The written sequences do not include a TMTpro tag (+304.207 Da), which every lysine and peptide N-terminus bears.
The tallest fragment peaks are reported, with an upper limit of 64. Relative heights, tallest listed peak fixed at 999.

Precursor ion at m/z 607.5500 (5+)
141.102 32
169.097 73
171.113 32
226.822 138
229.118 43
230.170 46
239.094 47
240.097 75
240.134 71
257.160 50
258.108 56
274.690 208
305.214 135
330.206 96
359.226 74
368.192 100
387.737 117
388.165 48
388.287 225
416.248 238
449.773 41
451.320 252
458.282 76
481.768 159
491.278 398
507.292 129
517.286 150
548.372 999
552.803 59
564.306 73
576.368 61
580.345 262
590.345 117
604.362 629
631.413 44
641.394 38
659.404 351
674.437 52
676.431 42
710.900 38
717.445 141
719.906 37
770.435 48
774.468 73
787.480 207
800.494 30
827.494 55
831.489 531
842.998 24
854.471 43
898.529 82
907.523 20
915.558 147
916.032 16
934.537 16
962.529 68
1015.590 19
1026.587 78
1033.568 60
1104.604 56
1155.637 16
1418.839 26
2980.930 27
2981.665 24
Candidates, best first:
1) GEILGGMAAVEQPEKPAAQPK	secure, 99%
Mods: only the fixed ones; Formula: C116[13C]21H228N28[15N]6O39S; Theoretical neutral mass: 3032.7150 Da; Explained intensity: 69%; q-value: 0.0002; Stretches of unproven order: G1-E2, E11-Q12, P13-E14, P16-A18
Annotation: 451.320 -> y1, 548.372 -> y2, 274.690 -> y2++, 676.431 -> y3, 915.558 -> y6, 458.282 -> y6++, 674.437 -> y7++, 787.480 -> y9++, 916.032 -> y11++, 491.278 -> b2, 604.362 -> b3, 717.445 -> b4, 774.468 -> b5, 831.489 -> b6, 962.529 -> b7, 1033.568 -> b8, 1104.604 -> b9, 659.404 -> y3-NH3, 330.206 -> y3-NH3++, 898.529 -> y6-NH3, 449.773 -> y6-NH3++, 842.998 -> y10-NH3++, 907.523 -> y11-NH3++, 576.368 -> a3, 934.537 -> a7, 141.102 -> PA-CO internal, 169.097 -> PA internal, 171.113 -> LG internal, 229.118 -> VE internal, 240.097 -> EQ-H2O internal, 240.134 -> PAA internal, 258.108 -> EQ internal, 368.192 -> PAAQ internal, 827.494 -> PEKPA internal, 305.214 -> intact tag

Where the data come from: Cleavage enzyme: trypsin. Recorded on Orbitrap Fusion Lumos.